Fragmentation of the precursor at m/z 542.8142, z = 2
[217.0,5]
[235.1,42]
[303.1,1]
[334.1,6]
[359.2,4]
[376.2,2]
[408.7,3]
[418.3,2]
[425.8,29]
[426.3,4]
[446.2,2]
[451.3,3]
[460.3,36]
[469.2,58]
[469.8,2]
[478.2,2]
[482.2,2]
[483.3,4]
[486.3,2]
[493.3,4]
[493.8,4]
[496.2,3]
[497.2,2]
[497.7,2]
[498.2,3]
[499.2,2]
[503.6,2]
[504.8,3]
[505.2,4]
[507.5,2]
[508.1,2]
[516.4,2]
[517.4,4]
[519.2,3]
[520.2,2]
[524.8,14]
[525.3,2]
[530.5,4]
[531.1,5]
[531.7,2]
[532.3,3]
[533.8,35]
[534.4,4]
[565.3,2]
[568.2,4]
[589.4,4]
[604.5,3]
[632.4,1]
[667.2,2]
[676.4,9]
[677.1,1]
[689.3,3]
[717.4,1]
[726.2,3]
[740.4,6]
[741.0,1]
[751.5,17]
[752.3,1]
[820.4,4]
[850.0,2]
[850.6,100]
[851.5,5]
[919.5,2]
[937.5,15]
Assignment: [TMTpro]-LVSFVSE
Estimated probability: 0.99
Mods: a TMTpro tag on the N-terminus | Molecular formula: C44[13C]7H82N8[15N]2O15 | Error: +0.2 ppm | Share of listed intensity explained: 48% | Backbone bonds with an ion: 6 of 6 | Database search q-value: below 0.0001 | Protein match: Putative ECF-sigma factor (KY5_0417c, A0A291Q1R2) | Protein positions: 312-318 | Organism: Streptomyces formicae | Measured neutral mass: 1083.614 Da | Order not fixed by the main ion series: none
Assignments: 217.0 = y2-H2O, 235.1 = y2, 334.1 = y3, 418.3 = b1, 517.4 = b2, 533.8 = precursor-H2O²⁺, 568.2 = y5, 604.5 = b3, 751.5 = b4, 752.3 = b4 iso1, 850.6 = b5, 851.5 = b5 iso1, 919.5 = b6-H2O, 937.5 = b6

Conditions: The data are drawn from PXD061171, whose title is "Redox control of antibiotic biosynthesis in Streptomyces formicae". The sample analysed here came from Streptomyces formicae. Digestion was done with trypsin. Run on Orbitrap Eclipse, fragmented with CID. MS2 resolution: low (0.5 m/z tolerance).